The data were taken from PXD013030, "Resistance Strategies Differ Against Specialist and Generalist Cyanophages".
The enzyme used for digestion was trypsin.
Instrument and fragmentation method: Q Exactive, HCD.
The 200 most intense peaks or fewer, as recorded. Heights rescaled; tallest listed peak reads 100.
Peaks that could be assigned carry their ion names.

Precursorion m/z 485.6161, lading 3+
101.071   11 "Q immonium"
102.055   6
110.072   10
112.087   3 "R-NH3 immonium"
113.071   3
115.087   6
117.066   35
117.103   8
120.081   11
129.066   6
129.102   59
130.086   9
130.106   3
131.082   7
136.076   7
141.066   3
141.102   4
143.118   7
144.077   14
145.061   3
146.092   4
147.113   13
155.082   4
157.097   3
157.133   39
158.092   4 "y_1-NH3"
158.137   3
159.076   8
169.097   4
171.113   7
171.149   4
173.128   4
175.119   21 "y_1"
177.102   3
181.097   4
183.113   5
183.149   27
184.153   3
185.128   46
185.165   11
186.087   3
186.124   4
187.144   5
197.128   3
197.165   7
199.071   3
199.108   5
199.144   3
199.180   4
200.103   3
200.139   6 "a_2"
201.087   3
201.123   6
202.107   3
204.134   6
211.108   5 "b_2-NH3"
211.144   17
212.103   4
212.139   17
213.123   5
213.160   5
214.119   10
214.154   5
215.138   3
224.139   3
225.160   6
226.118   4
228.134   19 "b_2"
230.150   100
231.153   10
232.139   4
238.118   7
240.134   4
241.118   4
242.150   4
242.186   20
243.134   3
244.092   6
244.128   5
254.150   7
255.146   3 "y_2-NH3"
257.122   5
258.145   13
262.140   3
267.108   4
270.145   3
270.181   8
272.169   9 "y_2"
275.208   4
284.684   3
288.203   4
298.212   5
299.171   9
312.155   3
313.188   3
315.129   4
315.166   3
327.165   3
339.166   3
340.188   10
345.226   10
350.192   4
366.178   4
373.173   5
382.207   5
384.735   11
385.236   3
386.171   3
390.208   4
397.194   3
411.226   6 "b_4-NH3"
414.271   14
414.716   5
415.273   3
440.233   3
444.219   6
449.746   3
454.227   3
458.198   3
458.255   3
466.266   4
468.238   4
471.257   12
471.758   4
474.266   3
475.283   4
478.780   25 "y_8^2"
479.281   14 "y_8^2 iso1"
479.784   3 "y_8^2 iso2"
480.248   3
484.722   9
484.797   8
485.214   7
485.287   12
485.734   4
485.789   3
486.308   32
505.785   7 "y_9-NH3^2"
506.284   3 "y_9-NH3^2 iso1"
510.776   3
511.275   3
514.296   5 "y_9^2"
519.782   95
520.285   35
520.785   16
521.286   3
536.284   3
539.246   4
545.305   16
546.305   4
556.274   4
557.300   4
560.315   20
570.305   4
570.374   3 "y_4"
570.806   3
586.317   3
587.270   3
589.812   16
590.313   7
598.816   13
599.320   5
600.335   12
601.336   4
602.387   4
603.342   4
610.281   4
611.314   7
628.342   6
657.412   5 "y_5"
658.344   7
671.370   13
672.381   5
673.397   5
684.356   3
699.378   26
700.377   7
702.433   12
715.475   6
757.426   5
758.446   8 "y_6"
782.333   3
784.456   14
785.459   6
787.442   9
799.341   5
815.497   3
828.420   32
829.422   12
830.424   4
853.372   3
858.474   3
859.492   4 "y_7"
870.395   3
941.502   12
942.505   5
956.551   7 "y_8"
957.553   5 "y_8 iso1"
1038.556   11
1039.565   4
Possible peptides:
1. VQLSAPTTSLK(+57.02)PR: tentative, 40%